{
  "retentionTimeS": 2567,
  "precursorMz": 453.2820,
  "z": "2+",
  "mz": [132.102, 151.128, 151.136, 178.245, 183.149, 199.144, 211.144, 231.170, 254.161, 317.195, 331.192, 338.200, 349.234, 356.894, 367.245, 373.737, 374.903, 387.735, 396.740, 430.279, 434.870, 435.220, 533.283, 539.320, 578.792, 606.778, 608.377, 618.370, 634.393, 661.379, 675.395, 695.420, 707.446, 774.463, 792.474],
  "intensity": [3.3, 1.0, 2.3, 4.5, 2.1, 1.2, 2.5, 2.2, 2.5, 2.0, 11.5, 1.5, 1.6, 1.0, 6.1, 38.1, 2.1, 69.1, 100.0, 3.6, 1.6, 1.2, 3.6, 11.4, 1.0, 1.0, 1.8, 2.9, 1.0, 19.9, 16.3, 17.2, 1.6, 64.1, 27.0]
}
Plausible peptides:
* IPRPPGGVL (0.80)
* LPRPPNVL (0.20)
Observed mass: 904.549 Da
Interpreted peaks for the first candidate: 132.10 (y1), 231.17 (y2), 539.32 (y6), 695.42 (y7), 792.47 (y8), 396.74 (y8^2+), 211.14 (b2), 367.25 (b3), 618.37 (b6), 675.40 (b7), 338.20 (b7^2+), 774.46 (b8), 387.74 (b8^2+), 349.23 (b3-H2O), 183.15 (a2), 254.16 (internal PR)

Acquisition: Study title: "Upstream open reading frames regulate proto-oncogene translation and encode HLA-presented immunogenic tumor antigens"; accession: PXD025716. Organism: Homo sapiens. The sample: material: CD34-enriched hematopoietic progenitor cells from mobilized blood; clinical group: benign (no hematological malignancy); extract: HLA class I peptides (W6/32 immunoaffinity); method: nano-LC-MS/MS, Orbitrap Fusion Lumos, CID, positive. Prep note: protease digestion skipped. The data were collected using CID fragmentation.